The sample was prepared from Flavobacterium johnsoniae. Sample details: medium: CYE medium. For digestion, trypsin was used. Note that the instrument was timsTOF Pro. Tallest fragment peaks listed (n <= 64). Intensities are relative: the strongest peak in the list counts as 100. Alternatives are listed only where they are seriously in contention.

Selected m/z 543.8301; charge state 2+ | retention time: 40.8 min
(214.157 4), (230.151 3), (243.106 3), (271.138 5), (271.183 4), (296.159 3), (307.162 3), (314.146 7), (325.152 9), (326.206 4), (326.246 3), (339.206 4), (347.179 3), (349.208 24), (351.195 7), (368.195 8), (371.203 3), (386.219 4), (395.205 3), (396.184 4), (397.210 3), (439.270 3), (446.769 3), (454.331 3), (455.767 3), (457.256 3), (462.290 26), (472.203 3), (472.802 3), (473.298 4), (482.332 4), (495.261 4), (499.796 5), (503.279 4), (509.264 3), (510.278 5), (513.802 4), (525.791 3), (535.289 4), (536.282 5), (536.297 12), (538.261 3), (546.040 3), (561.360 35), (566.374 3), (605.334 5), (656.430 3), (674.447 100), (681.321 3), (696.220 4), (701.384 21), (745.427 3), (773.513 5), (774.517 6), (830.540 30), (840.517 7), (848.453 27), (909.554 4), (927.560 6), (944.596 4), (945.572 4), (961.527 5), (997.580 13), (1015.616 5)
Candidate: AANGVIVITTK
Chance of being right: 0.99
Other contenders: nothing close
Mods: none
Molecular formula: C48H87N13O15
Bond coverage: 7 of 10
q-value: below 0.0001
Neutral mass: 1085.646 Da
Matched peaks:
(214.157 4) = unknown, (230.151 3) = y2-H2O, (243.106 3) = unknown, (271.138 5) = NGV internal, (271.183 4) = unknown, (296.159 3) = unknown, (307.162 3) = unknown, (314.146 7) = b4, (325.152 9) = unknown, (326.206 4) = unknown, (326.246 3) = IVI internal, (339.206 4) = unknown, (347.179 3) = unknown, (349.208 24) = y3, (351.195 7) = unknown, (368.195 8) = unknown, (371.203 3) = unknown, (386.219 4) = unknown, (395.205 3) = b5-H2O, (396.184 4) = b5-NH3, (397.210 3) = unknown, (439.270 3) = unknown, (446.769 3) = unknown, (454.331 3) = unknown, (455.767 3) = unknown, (457.256 3) = unknown, (462.290 26) = y4, (472.203 3) = unknown, (472.802 3) = unknown, (473.298 4) = unknown, (482.332 4) = unknown, (495.261 4) = unknown, (499.796 5) = y10-NH3++, (503.279 4) = unknown, (509.264 3) = unknown, (510.278 5) = unknown, (513.802 4) = unknown, (525.791 3) = unknown, (535.289 4) = unknown, (536.282 5) = unknown, (536.297 12) = unknown, (538.261 3) = unknown, (546.040 3) = unknown, (561.360 35) = y5, (566.374 3) = unknown, (605.334 5) = unknown, (656.430 3) = y6-H2O, (674.447 100) = y6, (681.321 3) = unknown, (696.220 4) = unknown, (701.384 21) = unknown, (745.427 3) = unknown, (773.513 5) = y7, (774.517 6) = unknown, (830.540 30) = y8, (840.517 7) = unknown, (848.453 27) = unknown, (909.554 4) = unknown, (927.560 6) = y9-NH3, (944.596 4) = unknown, (945.572 4) = unknown, (961.527 5) = unknown, (997.580 13) = unknown, (1015.616 5) = y10